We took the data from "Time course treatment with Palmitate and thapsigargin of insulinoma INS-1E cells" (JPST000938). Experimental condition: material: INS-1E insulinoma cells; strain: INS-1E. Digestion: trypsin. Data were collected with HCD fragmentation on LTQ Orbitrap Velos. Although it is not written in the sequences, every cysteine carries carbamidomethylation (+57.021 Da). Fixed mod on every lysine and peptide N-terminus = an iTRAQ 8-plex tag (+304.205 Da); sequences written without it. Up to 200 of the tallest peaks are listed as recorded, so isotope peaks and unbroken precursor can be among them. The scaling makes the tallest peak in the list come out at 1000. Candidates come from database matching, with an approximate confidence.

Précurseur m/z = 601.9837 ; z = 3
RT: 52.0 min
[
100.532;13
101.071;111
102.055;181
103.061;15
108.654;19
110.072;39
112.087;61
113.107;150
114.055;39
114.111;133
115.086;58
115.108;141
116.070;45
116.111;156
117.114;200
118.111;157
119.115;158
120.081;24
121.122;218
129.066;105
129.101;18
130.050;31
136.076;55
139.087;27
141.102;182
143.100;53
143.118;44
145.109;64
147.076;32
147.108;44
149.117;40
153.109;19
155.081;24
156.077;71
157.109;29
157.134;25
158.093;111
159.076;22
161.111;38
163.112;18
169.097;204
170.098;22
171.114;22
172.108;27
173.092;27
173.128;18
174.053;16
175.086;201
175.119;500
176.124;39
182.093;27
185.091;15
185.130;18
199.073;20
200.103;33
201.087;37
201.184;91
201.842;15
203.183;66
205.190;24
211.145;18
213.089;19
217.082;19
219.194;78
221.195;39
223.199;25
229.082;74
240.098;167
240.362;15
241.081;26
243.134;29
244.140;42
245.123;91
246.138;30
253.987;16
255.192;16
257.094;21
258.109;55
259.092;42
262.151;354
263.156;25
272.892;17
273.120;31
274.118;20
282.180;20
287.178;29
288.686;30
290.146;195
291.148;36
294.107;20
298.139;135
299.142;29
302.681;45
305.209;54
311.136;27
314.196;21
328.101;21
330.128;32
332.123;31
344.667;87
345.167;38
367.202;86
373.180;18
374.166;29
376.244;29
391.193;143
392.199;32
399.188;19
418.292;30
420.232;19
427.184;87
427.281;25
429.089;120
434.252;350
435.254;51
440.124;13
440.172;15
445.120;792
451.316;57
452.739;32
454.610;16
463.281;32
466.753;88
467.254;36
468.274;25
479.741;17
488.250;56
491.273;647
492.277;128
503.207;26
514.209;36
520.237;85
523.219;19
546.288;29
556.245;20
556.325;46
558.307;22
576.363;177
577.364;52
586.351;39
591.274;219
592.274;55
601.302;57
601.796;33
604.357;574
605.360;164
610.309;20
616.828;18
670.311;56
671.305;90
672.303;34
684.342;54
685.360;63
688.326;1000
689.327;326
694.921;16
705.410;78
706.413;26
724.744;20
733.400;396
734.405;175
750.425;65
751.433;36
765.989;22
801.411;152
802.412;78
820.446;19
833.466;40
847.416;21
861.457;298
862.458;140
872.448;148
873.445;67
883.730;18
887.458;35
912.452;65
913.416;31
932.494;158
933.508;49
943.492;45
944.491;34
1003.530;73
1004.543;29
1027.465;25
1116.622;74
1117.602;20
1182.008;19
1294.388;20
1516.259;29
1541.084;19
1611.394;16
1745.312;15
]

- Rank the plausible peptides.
  EGLEQAALPAEESR
Est. probability: 0.99

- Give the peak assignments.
  175.119  y1
262.151  y2
391.193  y3
520.237  y4
591.274  y5
688.326  y6
344.667  y6²⁺
801.411  y7
872.448  y8
943.492  y9
434.252  b1
491.273  b2
604.357  b3
733.400  b4
861.457  b5
932.494  b6
1003.530  b7
1116.622  b8
157.109  y1-H2O
158.093  y1-NH3
244.140  y2-H2O
245.123  y2-NH3
373.180  y3-H2O
374.166  y3-NH3
503.207  y4-NH3
670.311  y6-H2O
671.305  y6-NH3
586.351  b3-H2O
463.281  a2
576.363  a3
705.410  a4
833.466  a5
141.102  internal PA-CO
143.118  internal GL-CO
157.134  internal AL-CO
169.097  internal PA
171.114  internal GL
172.108  internal QA-CO
173.092  internal AE-CO
185.130  internal AL
199.073  internal ES-H2O
200.103  internal QA
201.087  internal AE
211.145  internal LP
217.082  internal ES
240.098  internal EQ-H2O
241.081  internal EE-H2O
243.134  internal LE
258.109  internal EQ
259.092  internal EE
282.180  internal ALP
298.139  internal PAE
330.128  internal AEE
427.184  internal PAEE
514.209  internal PAEES
101.071  imm Q
102.055  imm E
112.087  imm R-NH3
305.209  intact tag
113.107  reporter
114.111  reporter
115.108  reporter
116.111  reporter
117.114  reporter
118.111  reporter
119.115  reporter
121.122  reporter
103.061  imm E iso1
170.098  internal PA iso1
176.124  y1 iso1
263.156  y2 iso1
299.142  internal PAE iso1
345.167  y6²⁺ iso1
392.199  y3 iso1
435.254  b1 iso1
492.277  b2 iso1
577.364  a3 iso1
592.274  y5 iso1
605.360  b3 iso1
672.303  y6-NH3 iso1
689.327  y6 iso1
706.413  a4 iso1
734.405  b4 iso1
802.412  y7 iso1
862.458  b5 iso1
873.445  y8 iso1
933.508  b6 iso1
944.491  y9 iso1
1004.543  b7 iso1

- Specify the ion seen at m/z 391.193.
  At m/z 391.193: y3, corresponding to the last 3 residues (ESR), charge 1+.

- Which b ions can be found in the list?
  b1, b2, b3, b4, b5, b6, b7 and b8.

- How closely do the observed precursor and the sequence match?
  That is an error of -1.4 ppm, since the calculated m/z is 601.9845.